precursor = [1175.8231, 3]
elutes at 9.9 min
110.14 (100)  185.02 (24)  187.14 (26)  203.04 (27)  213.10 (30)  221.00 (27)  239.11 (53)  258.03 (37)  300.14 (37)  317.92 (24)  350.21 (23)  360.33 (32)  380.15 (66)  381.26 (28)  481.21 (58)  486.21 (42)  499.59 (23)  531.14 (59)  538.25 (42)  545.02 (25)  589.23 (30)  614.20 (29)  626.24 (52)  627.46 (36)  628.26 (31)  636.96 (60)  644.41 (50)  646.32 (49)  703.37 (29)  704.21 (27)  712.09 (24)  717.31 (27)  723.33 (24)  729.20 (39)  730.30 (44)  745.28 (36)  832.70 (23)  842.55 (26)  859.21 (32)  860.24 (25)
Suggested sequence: IEHTYTGGVDSDLGEAMSDC[Carbamidomethyl]DPDGPLM[Oxidation]C[Carbamidomethyl]HTTK (prob. 70%) or IEHTYTGGVDSDLGEAM[Oxidation]SDC[Carbamidomethyl]DPDGPLMC[Carbamidomethyl]HTTK (prob. 20%)
The fragments leave the site open.
Measured neutral mass: 3524.447 Da
Ion assignments, assuming the first:
  110.14 imm H
  380.15 b3
  481.21 b4
  486.21 y4
  626.24 b5-H2O
  636.96 y11++
  644.41 b5
  646.32 y5
  717.31 a6
  723.33 b14++
  745.28 b6
  859.21 b8

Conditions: Protease for the digest: trypsin. The experiment used Orbitrap Fusion Lumos as its mass spectrometer. Low-resolution MS/MS; allow 0.5 m/z on fragment masses.